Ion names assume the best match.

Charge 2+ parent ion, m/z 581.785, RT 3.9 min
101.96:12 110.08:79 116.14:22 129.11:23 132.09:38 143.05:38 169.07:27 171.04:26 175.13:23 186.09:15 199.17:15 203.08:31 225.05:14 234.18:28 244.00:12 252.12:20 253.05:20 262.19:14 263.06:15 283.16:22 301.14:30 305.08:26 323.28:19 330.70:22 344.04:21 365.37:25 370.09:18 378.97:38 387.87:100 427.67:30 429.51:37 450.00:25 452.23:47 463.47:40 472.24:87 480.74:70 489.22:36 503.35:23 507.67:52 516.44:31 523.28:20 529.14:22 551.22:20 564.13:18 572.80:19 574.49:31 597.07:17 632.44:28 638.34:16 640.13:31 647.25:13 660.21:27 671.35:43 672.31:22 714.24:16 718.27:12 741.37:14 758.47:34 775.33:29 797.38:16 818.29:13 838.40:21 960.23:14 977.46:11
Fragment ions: 132.09 = y1+ +I | 203.08 = y2+ +A | 503.35 = y5+ +NEG | 640.13 = y6+ +H | 977.46 = y9+ +HSL | 489.22 = y9++ | 186.09 = b2+ +AN | 323.28 = b3+ +H | 523.28 = b5+ +SL | 660.21 = b6+ +H | 387.87 = b7++ +N | 452.23 = b8++ +E | 960.23 = b9+ +G | 516.44 = b10++ +A | 169.07 = b2-NH3+ | 305.08 = b3-H2O+ | 572.80 = p-H2O++ | 110.08 = H immonium
Matches:
#1 ANHSLHNEGAI, probability 99%
Modifications: none; Molecular formula: C48H75N17O17; Calculated monoisotopic mass: 1161.5527 Da; Explained intensity: 33%; Bond coverage: 8 of 10; Precursor neutral mass: 1161.555 Da

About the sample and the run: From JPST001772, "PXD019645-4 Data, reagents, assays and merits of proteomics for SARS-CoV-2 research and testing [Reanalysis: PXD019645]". The digesting enzyme was trypsin. Tandem mass spectra were obtained on Orbitrap Fusion Lumos. Fragments were measured at unit resolution, so match them within 0.5 m/z.